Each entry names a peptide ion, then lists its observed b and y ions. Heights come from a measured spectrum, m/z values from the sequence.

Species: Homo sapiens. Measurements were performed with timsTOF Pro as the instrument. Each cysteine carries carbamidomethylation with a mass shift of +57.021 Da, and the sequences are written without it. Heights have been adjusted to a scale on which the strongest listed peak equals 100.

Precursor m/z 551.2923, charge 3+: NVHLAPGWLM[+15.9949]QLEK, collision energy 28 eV
351.178 <69> [b3]
389.212 <40> [y6^2]
438.230 <70> [b8^2]
464.262 <54> [b4]
517.298 <32> [y4]
535.299 <43> [b5]
664.333 <29> [y5]
689.373 <33> [b7]
777.417 <100> [y6]
875.452 <8> [b8]
988.536 <52> [b9]

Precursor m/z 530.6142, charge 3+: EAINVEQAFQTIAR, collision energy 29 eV
314.171 <20> [b3]
460.288 <30> [y4]
527.282 <25> [b5]
588.346 <100> [y5]
656.325 <38> [b6]
735.415 <23> [y6]
784.384 <20> [b7]
806.452 <29> [y7]
855.421 <24> [b8]
934.510 <37> [y8]
1063.553 <13> [y9]
1162.621 <30> [y10]

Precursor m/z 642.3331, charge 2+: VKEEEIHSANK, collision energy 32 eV
357.213 <69> [b3]
556.284 <77> [y5]
615.298 <78> [b5]
669.368 <79> [y6]
728.383 <26> [b6]
1056.496 <100> [y9]

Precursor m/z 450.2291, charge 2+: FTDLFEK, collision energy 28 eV
249.123 <28> [b2]
276.155 <16> [y2]
364.150 <66> [b3]
423.224 <41> [y3]
477.234 <50> [b4]
536.308 <56> [y4]
651.335 <63> [y5]
752.383 <100> [y6]

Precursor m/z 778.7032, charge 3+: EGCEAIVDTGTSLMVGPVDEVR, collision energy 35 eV
518.257 <72> [y4]
547.182 <50> [b5]
617.325 <51> [y5]
660.266 <82> [b6]
714.378 <62> [y6]
759.334 <74> [b7]
771.400 <100> [y7]
870.468 <83> [y8]
874.361 <52> [b8]
1001.508 <77> [y9]
1114.593 <66> [y10]

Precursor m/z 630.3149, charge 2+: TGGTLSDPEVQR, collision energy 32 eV
402.246 <57> [y3]
628.341 <100> [y5]
632.289 <29> [b7]
743.368 <43> [y6]
830.400 <66> [y7]
943.484 <36> [y8]
1101.553 <23> [y10]

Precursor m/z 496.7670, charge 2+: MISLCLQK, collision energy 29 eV
275.171 <27> [y2]
332.164 <43> [b3]
388.255 <34> [y3]
445.248 <45> [b4]
548.286 <43> [y4]
661.370 <40> [y5]
748.402 <100> [y6]
861.486 <31> [y7]

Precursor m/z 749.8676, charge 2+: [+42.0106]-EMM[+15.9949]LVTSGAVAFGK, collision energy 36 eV
351.203 <71> [y3]
422.240 <100> [y4]
736.399 <42> [y8]
837.446 <7> [y9]
936.515 <62> [y10]
978.427 <27> [b9]

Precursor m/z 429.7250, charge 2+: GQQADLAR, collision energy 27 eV
246.156 <37> [y2]
359.240 <53> [y3]
474.267 <32> [y4]
545.304 <100> [y5]
673.363 <30> [y6]

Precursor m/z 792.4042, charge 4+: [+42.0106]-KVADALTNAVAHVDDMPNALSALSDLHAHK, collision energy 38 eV
284.172 <50> [y2]
404.209 <74> [y7^2]
596.328 <57> [y11^2]
605.352 <74> [y5]
720.379 <36> [y6]
737.394 <100> [y14^2]
807.411 <60> [y7]
855.457 <64> [b8]
920.495 <47> [y8]
991.532 <36> [y9]
1078.564 <50> [y10]

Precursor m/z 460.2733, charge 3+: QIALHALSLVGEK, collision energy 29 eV
333.177 <80> [y3]
426.271 <33> [b4]
432.245 <48> [y4]
477.274 <73> [y9^2]
545.329 <56> [y5]
569.335 <55> [y11^2]
632.361 <49> [y6]
634.367 <40> [b6]
745.445 <38> [y7]
747.451 <54> [b7]
816.483 <100> [y8]
834.483 <36> [b8]
953.541 <27> [y9]

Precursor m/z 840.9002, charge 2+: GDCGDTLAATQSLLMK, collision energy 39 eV
333.086 <100> [b3]
390.108 <66> [b4]
391.237 <50> [y3]
504.321 <30> [y4]
591.353 <49> [y5]
606.182 <23> [b6]
719.266 <97> [b7]
719.412 <48> [y6]
790.304 <40> [b8]
820.460 <26> [y7]
861.341 <27> [b9]
891.497 <41> [y8]
962.534 <34> [y9]
1075.618 <35> [y10]
1176.666 <37> [y11]
1291.693 <32> [y12]
1348.714 <25> [y13]